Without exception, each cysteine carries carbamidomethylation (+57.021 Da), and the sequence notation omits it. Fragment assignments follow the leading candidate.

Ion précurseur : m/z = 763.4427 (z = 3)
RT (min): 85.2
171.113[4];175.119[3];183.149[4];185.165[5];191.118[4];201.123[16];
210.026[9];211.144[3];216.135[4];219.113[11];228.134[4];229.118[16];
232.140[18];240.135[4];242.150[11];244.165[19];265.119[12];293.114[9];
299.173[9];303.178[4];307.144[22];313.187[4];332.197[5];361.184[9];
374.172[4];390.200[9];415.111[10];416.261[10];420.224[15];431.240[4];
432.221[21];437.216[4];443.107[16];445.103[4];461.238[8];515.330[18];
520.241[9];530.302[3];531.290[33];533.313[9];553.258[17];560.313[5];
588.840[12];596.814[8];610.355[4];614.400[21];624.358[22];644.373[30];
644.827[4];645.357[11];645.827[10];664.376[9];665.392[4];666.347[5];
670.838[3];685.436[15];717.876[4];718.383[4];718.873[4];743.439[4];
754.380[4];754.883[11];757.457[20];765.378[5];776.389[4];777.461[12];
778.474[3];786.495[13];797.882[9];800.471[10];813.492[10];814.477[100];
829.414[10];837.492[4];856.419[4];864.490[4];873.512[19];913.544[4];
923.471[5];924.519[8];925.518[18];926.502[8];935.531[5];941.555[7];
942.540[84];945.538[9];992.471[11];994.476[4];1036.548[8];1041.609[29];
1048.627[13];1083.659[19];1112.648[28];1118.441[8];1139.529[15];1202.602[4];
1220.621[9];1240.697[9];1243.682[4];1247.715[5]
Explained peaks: 175.119 is y1 +R; 232.140 is y2 +G; 361.184 is y3 +Q(deam); 432.221 is y4 +A; 531.290 is y5 +V; 644.373 is y6 +L; 757.457 is y7 +L; 814.477 is y8 +G; 942.540 is y9 +Q; 1041.609 is y10 +V; 1112.648 is y11 +A; 1240.697 is y12 +Q; 229.118 is b2 +LD; 437.216 is b4 +AH; 219.113 is b4(2+); 664.376 is b6 +KV; 777.461 is b7 +L; 864.490 is b8 +S; 935.531 is b9 +A; 1048.627 is b10 +L; 588.840 is b11(2+) +Q; 1247.715 is b12 +A; 624.358 is b12(2+); 925.518 is y9-NH3; 201.123 is a2; 171.113 is int AV; 228.134 is int VQ; 242.150 is int LQ; 299.173 is int QAV; 313.187 is int ALQ
Candidates, best first:
  LDAHKVLSALQAVQGLLVAQ(deam)GR (almost certain)
Formula: C101H174N30O30
Monoisotopic mass: 2287.3012 Da
Precursor error: +2.2 ppm
Intensity explained: 50%
Cleavages seen: 18 of 21
Order taken from the database: L1-D2, A3-H4, K5-V6

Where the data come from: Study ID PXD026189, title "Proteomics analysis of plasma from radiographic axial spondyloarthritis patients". The sample derives from Homo sapiens. Plasma proteomics of biologic-naive axial spondyloarthritis patients before and during treatment with the TNF inhibitor adalimumab, sampled at baseline, day 3-5, week 2 and week 14. Patients were classified as responders or non-responders by ASAS20 at week 14 to find markers of treatment effect and response. The sample: material: depleted plasma; treatment: adalimumab; clinical group: axial spondyloarthritis, responder. Digestion was done with trypsin. Acquisition instrument: Q Exactive HF.